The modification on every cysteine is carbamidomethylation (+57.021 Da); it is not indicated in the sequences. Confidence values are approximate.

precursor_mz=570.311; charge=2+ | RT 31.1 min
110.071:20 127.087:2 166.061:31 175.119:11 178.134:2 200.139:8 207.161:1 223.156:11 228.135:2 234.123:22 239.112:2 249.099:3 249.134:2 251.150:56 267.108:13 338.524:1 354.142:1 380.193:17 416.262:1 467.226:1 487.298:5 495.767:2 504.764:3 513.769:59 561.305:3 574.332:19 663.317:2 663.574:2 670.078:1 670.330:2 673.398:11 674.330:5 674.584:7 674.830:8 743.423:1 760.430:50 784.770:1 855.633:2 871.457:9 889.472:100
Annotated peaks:
| m/z | ion |
|---|---|
| 110.071 | imm. H |
| 175.119 | y1 |
| 223.156 | a2 |
| 239.112 | internal HE-28 |
| 249.099 | internal HE-18 |
| 251.150 | b2 |
| 267.108 | internal HE |
| 354.142 | internal HES |
| 380.193 | b3 |
| 416.262 | y3 |
| 467.226 | b4 |
| 487.298 | y4 |
| 504.764 | y9-18(2+) |
| 513.769 | y9(2+) |
| 561.305 | precursor-18(2+) |
| 574.332 | y5 |
| 673.398 | y6 |
| 760.430 | y7 |
| 871.457 | y8-18 |
| 889.472 | y8 |
Rank 1: IHESVSAQIR, very strong
Formula: C48H82N16O16
Calculated mass: 1138.6095 Da
Intensity explained: 79%
Cleavages seen: 8 of 9
Source protein: Calcium/calmodulin-dependent protein kinase type 1D (CAMK1D, Q8IU85)
Protein positions: 289-298
Protein's organism: Homo sapiens
Precursor neutral mass: 1138.607 Da

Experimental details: The biological material was derived from Homo sapiens. Fragmentation: HCD.